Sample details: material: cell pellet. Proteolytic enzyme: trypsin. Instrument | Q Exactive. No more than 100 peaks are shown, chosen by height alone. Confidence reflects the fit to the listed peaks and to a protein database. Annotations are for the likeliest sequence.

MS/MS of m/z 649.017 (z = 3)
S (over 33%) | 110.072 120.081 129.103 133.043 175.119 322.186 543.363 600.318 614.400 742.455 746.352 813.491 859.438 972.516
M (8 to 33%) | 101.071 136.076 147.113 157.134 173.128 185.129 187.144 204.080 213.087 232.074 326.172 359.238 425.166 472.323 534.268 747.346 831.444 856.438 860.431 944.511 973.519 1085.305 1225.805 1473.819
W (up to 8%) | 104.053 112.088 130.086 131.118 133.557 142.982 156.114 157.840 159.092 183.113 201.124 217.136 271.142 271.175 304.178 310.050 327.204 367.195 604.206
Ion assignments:
* 175.12 = y1 +R
* 359.24 = y3 +AL
* 472.32 = y4 +I
* 543.36 = y5 +A
* 614.40 = y6 +A
* 742.46 = y7 +Q
* 813.49 = y8 +A
* 185.13 = b2 +IA
* 322.19 = b3 +H
* 534.27 = b5 +PD
* 746.35 = b7 +PD
* 859.44 = b8 +L
* 972.52 = b9 +L
* 271.18 = y2-NH3
* 304.18 = b3-H2O
* 157.13 = a2
* 204.08 = int C[Carbamidomethyl]A-CO
* 213.09 = int PD
* 232.07 = int C[Carbamidomethyl]A
* 271.14 = int AQA
* 326.17 = int PDL
* 327.20 = int AAIA
* 425.17 = int PDPD
* 101.07 = immonium Q
* 110.07 = immonium H
* 112.09 = immonium R-NH3
* 133.04 = immonium C(cam)
* 973.52 = b9 isotope
Plausible peptides:
1. IAHPDPDLLC[Carbamidomethyl]AQAAIALR (prob. 0.99)
PTMs: carbamidomethylation on C10; Calculated monoisotopic mass: 1944.0251 Da; Bond coverage: 13 of 17; Observed mass: 1944.029 Da